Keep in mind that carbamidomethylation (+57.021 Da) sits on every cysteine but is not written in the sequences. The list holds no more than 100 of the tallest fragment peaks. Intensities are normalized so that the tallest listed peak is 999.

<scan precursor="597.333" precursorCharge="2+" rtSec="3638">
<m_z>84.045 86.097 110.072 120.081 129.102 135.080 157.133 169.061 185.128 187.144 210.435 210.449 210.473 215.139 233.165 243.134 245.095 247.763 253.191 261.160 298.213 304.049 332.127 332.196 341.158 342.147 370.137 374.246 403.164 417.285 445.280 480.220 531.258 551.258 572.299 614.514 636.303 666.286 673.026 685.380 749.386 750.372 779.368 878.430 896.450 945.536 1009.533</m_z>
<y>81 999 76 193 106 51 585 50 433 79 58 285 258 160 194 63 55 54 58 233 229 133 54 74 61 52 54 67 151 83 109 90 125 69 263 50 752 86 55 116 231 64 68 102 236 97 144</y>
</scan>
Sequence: AILFLPM[Oxidation]SAKS
Estimated confidence: 0.90
Modified residues: oxidation on M7
Chemical formula: C55H92N12O15S
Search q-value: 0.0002
Order taken from the database: A1-I2, P6-S11
Identified fragments:
L/I immonium: 86.10
F immonium: 120.08
a2: 157.13
b2: 185.13
int(LF-28): 233.17
int(PM[Oxidation]): 245.10
int(LF): 261.16
b3: 298.21
int(PM[Oxidation]S): 332.13
int(ILF): 374.25
int(PM[Oxidation]SA): 403.16
a4: 417.29
b4: 445.28
int(PM[Oxidation]SAK): 531.26
y6-64: 572.30
y6: 636.30
y7: 749.39
y8: 896.45
y9-64: 945.54
y9: 1009.53

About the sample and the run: Proteolytic enzyme: trypsin. The mass spectrometer was Q Exactive HF.